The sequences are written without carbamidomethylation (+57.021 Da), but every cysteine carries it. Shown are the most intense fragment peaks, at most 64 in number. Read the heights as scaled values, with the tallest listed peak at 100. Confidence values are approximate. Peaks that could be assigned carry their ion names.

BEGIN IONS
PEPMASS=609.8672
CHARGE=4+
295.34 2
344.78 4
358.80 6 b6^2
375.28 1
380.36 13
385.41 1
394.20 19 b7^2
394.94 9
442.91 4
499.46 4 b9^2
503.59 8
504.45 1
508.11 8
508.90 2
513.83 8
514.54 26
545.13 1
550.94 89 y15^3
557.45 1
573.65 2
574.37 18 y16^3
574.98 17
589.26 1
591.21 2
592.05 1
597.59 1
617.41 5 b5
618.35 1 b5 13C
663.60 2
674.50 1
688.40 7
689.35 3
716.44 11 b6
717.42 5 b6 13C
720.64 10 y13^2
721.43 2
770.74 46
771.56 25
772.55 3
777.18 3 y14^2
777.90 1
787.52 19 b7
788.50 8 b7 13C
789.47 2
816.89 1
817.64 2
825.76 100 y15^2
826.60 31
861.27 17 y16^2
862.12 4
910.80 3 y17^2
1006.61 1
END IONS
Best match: LRSPYVAPLNVLQALSLQGLRK
Reliability: fairly high
Competing matches: -
Modified residues: none
Molecular formula: C111H190N32O29
Precursor error: +0.8 ppm
Explained intensity: 56%
Backbone bonds with an ion: 5 of 21
Neutral mass: 2435.440 Da
Order not shown by the fragments: L1-Y5, N10-K22

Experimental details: The biological source of the sample is Chlamydomonas reinhardtii. Conditions of this sample: run type: fraction series; strain: UTEX 2337 (cell wall-less); material: whole cells; extract: nuclear extract (CelLytic PN kit); method: size exclusion fractionation (BioSep-SEC-s4000), Orbitrap Fusion; fraction: 27. Enzyme used for proteolysis: trypsin. Fragment m/z values are accurate only to about 0.5.